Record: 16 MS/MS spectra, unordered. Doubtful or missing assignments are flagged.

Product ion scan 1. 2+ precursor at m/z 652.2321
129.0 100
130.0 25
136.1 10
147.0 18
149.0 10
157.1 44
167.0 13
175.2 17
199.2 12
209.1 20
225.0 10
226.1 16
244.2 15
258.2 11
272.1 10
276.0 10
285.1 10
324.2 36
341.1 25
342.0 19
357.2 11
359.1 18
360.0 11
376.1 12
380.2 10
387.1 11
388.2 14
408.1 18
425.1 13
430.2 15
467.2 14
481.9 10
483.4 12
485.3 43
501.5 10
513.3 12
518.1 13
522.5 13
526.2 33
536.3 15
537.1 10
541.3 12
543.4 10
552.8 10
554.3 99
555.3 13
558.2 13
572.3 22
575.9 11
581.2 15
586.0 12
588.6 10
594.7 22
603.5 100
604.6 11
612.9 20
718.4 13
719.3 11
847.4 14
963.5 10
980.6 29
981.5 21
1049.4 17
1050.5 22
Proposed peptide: GVSDEDT[+79.9663]DEEK
Probability: 90%
Other possibilities: GVS[+79.9663]DEDTDEEK (confidence 10%)
Positional isomers that this scan does not fully resolve.
Protein: Rab GTPase-activating protein 1 (Rabgap1, A2AWA9) | Precursor neutral mass: 1302.450 Da
Marked peaks, taking the likeliest candidate:
129.0: a2
147.0: y1
157.1: b2
226.1: b3-H2O
244.2: b3
258.2: y2-H2O
276.0: y2
341.1: b4-H2O
359.1: b4
388.2: y3-NH3
603.5: precursor-H3PO4++
718.4: y6-H3PO4
847.4: y7-H3PO4
1049.4: y9-H3PO4

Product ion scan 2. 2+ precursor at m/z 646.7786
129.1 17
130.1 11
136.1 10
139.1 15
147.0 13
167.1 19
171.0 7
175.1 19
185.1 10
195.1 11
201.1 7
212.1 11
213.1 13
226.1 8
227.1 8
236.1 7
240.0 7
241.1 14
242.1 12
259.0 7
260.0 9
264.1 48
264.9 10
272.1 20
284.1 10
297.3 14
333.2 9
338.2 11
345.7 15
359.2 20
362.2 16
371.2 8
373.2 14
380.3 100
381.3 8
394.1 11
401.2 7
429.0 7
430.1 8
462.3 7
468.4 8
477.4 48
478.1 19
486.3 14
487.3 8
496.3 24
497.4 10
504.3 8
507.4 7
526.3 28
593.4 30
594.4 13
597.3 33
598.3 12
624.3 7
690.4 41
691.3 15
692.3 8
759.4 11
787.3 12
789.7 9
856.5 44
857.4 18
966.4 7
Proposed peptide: [-17.0265]-QEPPS[+79.9663]PPHSPR isolated at M+1
Probability: 99%
Protein: Heat shock factor protein 1 (Hsf1, P38532) | Precursor neutral mass: 1291.543 Da (M+1 peak)
Marked peaks:
175.1: y1
213.1: a2
241.1: b2
272.1: y2
297.3: y5++
338.2: b3
345.7: y6++
359.2: y3
380.3: y7-H3PO4++
477.4: y9-H3PO4++
496.3: y4
497.4: y4 M+1
504.3: b5-H3PO4
526.3: y9++
593.4: y5
594.4: y5 M+1
597.3: precursor-H3PO4++
690.4: y6
691.3: y6 M+1
759.4: y7-H3PO4
856.5: y8-H3PO4

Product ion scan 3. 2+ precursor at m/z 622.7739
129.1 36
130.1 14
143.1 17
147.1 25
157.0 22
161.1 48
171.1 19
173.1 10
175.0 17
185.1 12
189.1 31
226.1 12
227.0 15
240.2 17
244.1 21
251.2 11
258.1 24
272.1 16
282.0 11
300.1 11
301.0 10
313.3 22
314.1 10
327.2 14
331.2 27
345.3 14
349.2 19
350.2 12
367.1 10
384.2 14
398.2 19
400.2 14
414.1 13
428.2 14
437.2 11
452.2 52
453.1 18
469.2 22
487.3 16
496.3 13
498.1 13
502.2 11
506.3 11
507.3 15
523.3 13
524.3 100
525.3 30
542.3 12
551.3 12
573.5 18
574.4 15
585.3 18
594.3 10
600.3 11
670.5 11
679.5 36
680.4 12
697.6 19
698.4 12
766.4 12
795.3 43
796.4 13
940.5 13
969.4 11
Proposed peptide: TSSSSPLSS[+79.9663]PSK
Probability: 90%
Other possibilities: TSSSSPLSSPS[+79.9663]K (confidence 5%)
Positional isomers that this scan does not fully resolve.
Protein: Testis-expressed protein 2 (Tex2, Q6ZPJ0) | Precursor neutral mass: 1243.533 Da
Marked peaks, taking the likeliest candidate:
129.1: y1-H2O
147.1: y1
161.1: a2
171.1: b2-H2O
189.1: b2
258.1: b3-H2O
331.2: y3
398.2: y7++
400.2: y4-H3PO4
487.3: y5-H3PO4
585.3: y5
600.3: y6-H3PO4
795.3: y7
796.4: y7 M+1
969.4: y9

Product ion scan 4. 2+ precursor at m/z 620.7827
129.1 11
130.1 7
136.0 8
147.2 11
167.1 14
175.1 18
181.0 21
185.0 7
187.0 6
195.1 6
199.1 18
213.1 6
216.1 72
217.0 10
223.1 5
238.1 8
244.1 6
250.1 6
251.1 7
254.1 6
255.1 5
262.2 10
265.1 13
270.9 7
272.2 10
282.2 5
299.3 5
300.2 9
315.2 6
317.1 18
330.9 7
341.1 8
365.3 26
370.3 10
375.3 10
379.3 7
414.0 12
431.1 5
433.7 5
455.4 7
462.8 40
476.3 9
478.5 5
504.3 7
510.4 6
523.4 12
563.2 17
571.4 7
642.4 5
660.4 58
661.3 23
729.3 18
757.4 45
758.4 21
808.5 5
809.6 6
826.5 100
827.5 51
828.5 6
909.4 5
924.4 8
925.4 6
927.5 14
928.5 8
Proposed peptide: SQTPS[+79.9663]PSTLSR
Probability: 99%
Protein: Ral GTPase-activating protein subunit alpha-1 (Ralgapa1, Q6GYP7) | Precursor neutral mass: 1239.551 Da
Marked peaks:
175.1: y1
199.1: b2-NH3
216.1: b2
244.1: y2-H2O
262.2: y2
282.2: y5++
300.2: b3-NH3
317.1: b3
365.3: y7-H3PO4++
375.3: y3
462.8: y8++
476.3: y4
563.2: b5-H2O or y5
642.4: y6-H2O
660.4: y6
661.3: y6 M+1
729.3: y7-H3PO4
826.5: y8-H3PO4
924.4: y8
927.5: y9-H3PO4
928.5: y9-H3PO4 M+1

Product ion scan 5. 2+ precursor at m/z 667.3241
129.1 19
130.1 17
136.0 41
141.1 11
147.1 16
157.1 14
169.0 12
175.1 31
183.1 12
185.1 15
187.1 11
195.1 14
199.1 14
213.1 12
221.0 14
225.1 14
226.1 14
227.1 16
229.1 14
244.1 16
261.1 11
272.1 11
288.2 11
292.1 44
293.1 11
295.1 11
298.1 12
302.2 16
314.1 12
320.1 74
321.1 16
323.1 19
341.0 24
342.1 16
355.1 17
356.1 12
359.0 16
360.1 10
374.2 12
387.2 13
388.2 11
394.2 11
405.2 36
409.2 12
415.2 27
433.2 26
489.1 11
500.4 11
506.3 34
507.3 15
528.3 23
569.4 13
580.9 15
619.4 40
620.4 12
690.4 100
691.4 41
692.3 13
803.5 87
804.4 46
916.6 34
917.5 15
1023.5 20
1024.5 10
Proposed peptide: SS[+79.9663]YLLAITTER
Probability: 60%
Other possibilities: S[+79.9663]SYLLAITTER (confidence 35%)
Positional isomers that this scan does not fully resolve.
Protein: Rho GTPase-activating protein 23 (Arhgap23, Q69ZH9) | Precursor neutral mass: 1332.634 Da
Marked peaks, taking the likeliest candidate:
136.0: immonium Y
157.1: b2-H3PO4
175.1: y1
227.1: a2
320.1: b3-H3PO4
387.2: y3-H2O
405.2: y3
433.2: b4-H3PO4
506.3: y4
507.3: y4 M+1
619.4: y5
620.4: y5 M+1
690.4: y6
691.4: y6 M+1
803.5: y7
804.4: y7 M+1
916.6: y8
917.5: y8 M+1

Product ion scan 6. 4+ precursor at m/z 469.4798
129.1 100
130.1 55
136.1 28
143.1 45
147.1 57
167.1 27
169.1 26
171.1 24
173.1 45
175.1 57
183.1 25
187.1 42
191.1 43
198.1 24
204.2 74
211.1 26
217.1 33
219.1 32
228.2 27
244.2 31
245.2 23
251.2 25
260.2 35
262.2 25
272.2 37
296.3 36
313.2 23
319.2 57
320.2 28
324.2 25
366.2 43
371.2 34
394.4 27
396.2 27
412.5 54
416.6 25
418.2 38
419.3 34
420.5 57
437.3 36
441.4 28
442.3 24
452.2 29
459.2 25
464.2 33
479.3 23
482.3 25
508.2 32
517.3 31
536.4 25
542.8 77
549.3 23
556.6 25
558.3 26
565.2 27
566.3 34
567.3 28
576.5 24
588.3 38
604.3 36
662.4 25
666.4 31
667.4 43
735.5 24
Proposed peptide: KS[+79.9663]PAINFHHTPFVDGK
Probability: 85%
Other possibilities: KSPAINFHHT[+79.9663]PFVDGK (confidence 15%)
Positional isomers that this scan does not fully resolve.
Protein: Janus kinase and microtubule-interacting protein 3 (Jakmip3, Q5DTN8) | Precursor neutral mass: 1873.890 Da
Marked peaks, taking the likeliest candidate:
129.1: y1-H2O
147.1: y1
198.1: b2-H3PO4
204.2: y2
319.2: y3
366.2: b4-H3PO4
418.2: y4
464.2: b4
479.3: b5-H3PO4 or b8-H2O++
549.3: a5
558.3: b10-H3PO4++ or b14+++
565.2: y5
662.4: y6

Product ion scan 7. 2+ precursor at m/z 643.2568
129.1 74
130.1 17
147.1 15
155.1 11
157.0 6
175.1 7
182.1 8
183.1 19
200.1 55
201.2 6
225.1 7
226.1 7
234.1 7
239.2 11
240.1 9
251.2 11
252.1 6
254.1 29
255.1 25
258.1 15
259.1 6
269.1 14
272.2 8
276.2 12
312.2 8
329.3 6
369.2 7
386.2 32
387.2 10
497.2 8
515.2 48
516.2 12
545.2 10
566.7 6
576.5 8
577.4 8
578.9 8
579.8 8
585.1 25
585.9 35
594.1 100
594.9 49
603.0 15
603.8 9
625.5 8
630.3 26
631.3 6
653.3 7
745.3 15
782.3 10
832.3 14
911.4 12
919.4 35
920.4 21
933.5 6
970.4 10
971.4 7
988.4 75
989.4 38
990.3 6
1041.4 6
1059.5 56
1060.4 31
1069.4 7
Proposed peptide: KAS[+79.9663]SSDDEGGPR
Probability: 90%
Other possibilities: KASS[+79.9663]SDDEGGPR (confidence 10%)
Positional isomers that this scan does not fully resolve.
Protein: A-kinase anchor protein 12 (Akap12, Q9WTQ5) | Precursor neutral mass: 1284.499 Da
Marked peaks, taking the likeliest candidate:
157.0: y1-H2O
175.1: y1
182.1: b2-H2O
183.1: b2-NH3
200.1: b2
254.1: y2-H2O
269.1: b3-H3PO4
272.2: y2
312.2: y3-NH3
329.3: y3
369.2: y4-NH3
386.2: y4
387.2: y4 M+1
497.2: y5-H2O
515.2: y5
516.2: y5 M+1
594.1: precursor-H3PO4++
630.3: y6
631.3: y6 M+1
745.3: y7
832.3: y8
919.4: y9
920.4: y9 M+1
988.4: y10-H3PO4
989.4: y10-H3PO4 M+1
1059.5: y11-H3PO4
1060.4: y11-H3PO4 M+1
1069.4: y10-NH3

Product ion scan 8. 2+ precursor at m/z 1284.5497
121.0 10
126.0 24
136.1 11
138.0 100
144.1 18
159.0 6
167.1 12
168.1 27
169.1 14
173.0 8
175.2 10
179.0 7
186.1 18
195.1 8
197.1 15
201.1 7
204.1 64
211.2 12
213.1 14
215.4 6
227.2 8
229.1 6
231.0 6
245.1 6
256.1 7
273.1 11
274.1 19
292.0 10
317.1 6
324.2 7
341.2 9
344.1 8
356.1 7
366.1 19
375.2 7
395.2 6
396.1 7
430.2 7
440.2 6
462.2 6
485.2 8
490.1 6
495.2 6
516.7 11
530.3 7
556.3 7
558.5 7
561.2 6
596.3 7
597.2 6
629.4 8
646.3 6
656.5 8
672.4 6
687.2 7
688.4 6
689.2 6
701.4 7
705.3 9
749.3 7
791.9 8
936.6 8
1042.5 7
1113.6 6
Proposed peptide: not identified
Precursor neutral mass: 2567.085 Da

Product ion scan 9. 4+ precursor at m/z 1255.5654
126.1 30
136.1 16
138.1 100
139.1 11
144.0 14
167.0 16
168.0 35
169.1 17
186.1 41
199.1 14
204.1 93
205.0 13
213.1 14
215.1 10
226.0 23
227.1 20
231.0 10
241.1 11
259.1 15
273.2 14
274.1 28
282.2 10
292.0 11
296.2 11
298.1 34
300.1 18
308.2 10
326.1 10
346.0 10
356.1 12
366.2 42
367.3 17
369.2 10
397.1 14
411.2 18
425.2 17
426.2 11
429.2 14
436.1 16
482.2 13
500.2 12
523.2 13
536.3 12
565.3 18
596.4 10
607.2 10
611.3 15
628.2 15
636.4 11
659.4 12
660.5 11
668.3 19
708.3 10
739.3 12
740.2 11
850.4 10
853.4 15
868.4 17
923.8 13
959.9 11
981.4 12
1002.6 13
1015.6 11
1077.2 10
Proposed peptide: no peptide assigned
Precursor neutral mass: 5018.232 Da

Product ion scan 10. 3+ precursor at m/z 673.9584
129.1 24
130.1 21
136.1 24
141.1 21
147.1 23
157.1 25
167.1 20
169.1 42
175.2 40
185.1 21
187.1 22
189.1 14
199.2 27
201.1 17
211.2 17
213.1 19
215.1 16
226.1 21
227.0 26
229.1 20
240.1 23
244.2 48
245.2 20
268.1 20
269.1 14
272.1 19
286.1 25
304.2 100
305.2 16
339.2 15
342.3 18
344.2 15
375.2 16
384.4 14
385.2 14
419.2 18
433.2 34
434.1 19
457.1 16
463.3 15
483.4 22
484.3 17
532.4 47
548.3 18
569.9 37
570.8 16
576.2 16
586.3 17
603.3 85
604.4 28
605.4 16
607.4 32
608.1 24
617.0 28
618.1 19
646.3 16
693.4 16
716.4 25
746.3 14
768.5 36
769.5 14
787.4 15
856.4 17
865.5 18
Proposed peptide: TS[+79.9663]DVETMSSQSALALDER
Probability: 35%
Other possibilities: TSDVETMSSQS[+79.9663]ALALDER (confidence 35%); T[+79.9663]SDVETMSSQSALALDER (confidence 10%); TSDVETMSS[+79.9663]QSALALDER (confidence 5%)
Positional isomers that this scan does not fully resolve.
Protein: Microtubule-associated protein 1B (Map1b, P14873) | Precursor neutral mass: 2018.853 Da
Marked peaks, taking the likeliest candidate:
175.2: y1
286.1: b3-H3PO4
304.2: y2
385.2: b4-H3PO4
419.2: y3
532.4: y4
586.3: y5-NH3
603.3: y5
604.4: y5 M+1
716.4: y6
746.3: b7-H3PO4
787.4: y7

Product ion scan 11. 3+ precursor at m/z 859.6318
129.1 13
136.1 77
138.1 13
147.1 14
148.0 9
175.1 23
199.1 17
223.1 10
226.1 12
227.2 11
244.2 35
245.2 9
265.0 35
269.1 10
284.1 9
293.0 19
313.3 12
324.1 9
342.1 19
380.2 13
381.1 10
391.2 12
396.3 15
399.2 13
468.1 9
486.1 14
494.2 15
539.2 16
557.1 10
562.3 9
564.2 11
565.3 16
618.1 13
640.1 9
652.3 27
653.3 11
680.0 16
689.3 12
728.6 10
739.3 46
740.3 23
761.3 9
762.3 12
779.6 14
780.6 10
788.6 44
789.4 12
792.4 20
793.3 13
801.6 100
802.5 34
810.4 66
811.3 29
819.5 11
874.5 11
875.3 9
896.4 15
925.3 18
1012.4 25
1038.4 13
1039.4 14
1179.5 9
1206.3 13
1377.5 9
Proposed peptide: YESYGMHS[+79.9663]DDDANSDASSACSER
Probability: 65%
Other possibilities: YESYGMHSDDDANS[+79.9663]DASSACSER (confidence 10%); YESY[+79.9663]GMHSDDDANSDASSACSER (confidence 10%); YES[+79.9663]YGMHSDDDANSDASSACSER (confidence 10%)
Positional isomers that this scan does not fully resolve.
Protein: CLIP-associating protein 2 (Clasp2, Q8BRT1) | Precursor neutral mass: 2575.874 Da
Marked peaks, taking the likeliest candidate:
136.1: immonium Y
175.1: y1
265.0: a2
293.0: b2
380.2: b3
391.2: y3
494.2: y4
564.2: y11++
565.3: y5
652.3: y6
653.3: y6 M+1
739.3: y7
740.3: y7 M+1
810.4: y8
811.3: y8 M+1
925.3: y9
1012.4: y10

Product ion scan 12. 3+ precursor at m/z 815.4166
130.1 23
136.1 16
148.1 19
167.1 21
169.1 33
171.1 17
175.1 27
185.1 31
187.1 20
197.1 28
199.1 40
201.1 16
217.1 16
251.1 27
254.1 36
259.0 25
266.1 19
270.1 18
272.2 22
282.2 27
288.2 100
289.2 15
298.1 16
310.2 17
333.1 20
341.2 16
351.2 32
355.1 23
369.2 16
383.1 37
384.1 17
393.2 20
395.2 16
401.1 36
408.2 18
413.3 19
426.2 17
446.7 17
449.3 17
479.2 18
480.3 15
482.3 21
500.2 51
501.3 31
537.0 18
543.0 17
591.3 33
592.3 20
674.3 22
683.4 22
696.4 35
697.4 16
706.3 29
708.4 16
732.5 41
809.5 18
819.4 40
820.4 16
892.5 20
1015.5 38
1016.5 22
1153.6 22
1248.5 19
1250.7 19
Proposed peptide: TPTISPVITAPPSS[+79.9663]PVLDTSDIR
Probability: 85%
Other possibilities: TPTISPVITAPPS[+79.9663]SPVLDTSDIR (confidence 10%)
Positional isomers that this scan does not fully resolve.
Protein: Protein bicaudal D homolog 1 (Bicd1, Q8BR07) | Precursor neutral mass: 2443.228 Da
Marked peaks, taking the likeliest candidate:
171.1: a2
175.1: y1
199.1: b2
272.2: a3
282.2: b3-H2O
288.2: y2
395.2: b4-H2O
413.3: b4
500.2: b5
543.0: y10-H3PO4++
591.3: y5
683.4: y13-H3PO4++
696.4: b7
697.4: b7 M+1
706.3: y6
732.5: y13++
809.5: b8
819.4: y7
820.4: y7 M+1
892.5: b9-H2O
1015.5: y9

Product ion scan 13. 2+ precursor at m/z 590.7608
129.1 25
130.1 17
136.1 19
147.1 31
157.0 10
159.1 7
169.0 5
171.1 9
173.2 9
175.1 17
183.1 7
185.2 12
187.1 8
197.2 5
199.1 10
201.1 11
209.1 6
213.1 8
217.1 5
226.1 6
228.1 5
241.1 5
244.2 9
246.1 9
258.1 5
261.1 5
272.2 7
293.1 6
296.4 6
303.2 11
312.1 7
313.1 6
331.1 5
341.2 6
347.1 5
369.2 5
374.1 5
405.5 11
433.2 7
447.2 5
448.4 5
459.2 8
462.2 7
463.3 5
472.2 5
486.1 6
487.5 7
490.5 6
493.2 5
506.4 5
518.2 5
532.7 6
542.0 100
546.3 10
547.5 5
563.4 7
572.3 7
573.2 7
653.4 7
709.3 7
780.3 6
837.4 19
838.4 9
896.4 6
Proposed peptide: CRS[+79.9663]LT[+79.9663]RVGK isolated at M+1
Probability: 90%
Other possibilities: CS[+79.9663]RLT[+79.9663]RVGK isolated at M+1 (confidence 5%)
Two adjacent residues could be the other way round.
Precursor neutral mass: 1179.507 Da (M+1 peak)
Marked peaks, taking the likeliest candidate:
129.1: y1-H2O
147.1: y1
187.1: y2-NH3
303.2: y3

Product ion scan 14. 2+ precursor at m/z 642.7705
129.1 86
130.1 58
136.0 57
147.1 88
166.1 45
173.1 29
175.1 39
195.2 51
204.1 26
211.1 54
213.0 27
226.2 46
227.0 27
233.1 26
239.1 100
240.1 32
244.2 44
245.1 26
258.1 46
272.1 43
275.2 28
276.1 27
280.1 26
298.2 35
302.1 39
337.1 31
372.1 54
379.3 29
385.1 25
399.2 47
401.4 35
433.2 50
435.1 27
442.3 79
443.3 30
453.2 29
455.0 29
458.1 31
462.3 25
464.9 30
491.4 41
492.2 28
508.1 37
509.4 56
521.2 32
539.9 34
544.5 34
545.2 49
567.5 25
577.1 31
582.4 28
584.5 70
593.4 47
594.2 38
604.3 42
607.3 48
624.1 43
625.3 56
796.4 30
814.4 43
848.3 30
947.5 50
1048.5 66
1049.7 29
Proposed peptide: none found
Precursor neutral mass: 1283.526 Da

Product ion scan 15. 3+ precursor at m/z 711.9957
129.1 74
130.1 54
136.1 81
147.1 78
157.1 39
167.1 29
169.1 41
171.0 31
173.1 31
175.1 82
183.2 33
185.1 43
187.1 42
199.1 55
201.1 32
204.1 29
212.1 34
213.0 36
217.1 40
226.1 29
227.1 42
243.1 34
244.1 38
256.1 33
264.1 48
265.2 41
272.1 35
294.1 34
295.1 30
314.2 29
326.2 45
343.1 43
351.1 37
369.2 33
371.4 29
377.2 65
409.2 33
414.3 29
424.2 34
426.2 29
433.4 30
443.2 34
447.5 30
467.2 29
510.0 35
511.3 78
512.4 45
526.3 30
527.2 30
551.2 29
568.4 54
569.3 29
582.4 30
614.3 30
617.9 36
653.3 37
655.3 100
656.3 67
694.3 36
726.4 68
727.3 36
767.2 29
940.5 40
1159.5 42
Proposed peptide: unassigned
Precursor neutral mass: 2132.965 Da

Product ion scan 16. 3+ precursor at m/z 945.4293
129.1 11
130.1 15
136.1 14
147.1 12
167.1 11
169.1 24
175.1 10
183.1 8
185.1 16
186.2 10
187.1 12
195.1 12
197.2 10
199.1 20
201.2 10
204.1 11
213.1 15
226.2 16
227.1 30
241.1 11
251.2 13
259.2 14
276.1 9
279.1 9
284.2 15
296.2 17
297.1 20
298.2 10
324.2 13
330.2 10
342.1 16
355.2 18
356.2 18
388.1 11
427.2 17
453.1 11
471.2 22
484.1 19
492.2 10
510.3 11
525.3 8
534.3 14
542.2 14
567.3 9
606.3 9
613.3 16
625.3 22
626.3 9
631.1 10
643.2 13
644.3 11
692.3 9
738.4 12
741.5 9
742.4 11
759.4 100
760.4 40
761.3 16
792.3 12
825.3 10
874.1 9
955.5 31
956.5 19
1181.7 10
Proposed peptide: DPEEATLSFPAQSLS[+79.9663]PEPVPQEEEK
Probability: 65%
Other possibilities: DPEEATLS[+79.9663]FPAQSLSPEPVPQEEEK (confidence 20%); DPEEATLSFPAQS[+79.9663]LSPEPVPQEEEK (confidence 10%)
Positional isomers that this scan does not fully resolve.
Protein: Amyloid beta precursor protein binding family B member 1 (Apbb1, Q9QXJ1) | Precursor neutral mass: 2833.266 Da
Marked peaks, taking the likeliest candidate:
129.1: y1-H2O
130.1: y1-NH3
147.1: y1
185.1: a2
195.1: b2-H2O
213.1: b2
259.2: y2-NH3
276.1: y2
324.2: b3-H2O
342.1: b3
453.1: b4-H2O
471.2: b4
534.3: y4
542.2: b5
625.3: b6-H2O
626.3: b6-H2O M+1
643.2: b6
738.4: b7-H2O
759.4: y6
760.4: y6 M+1
825.3: b8-H2O or y15-H3PO4++
955.5: y8
956.5: y8 M+1
1181.7: y10

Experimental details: Organism of origin: Mus musculus. MS/MS acquired on Orbitrap Fusion Lumos. MS2 resolution: low (0.5 m/z tolerance).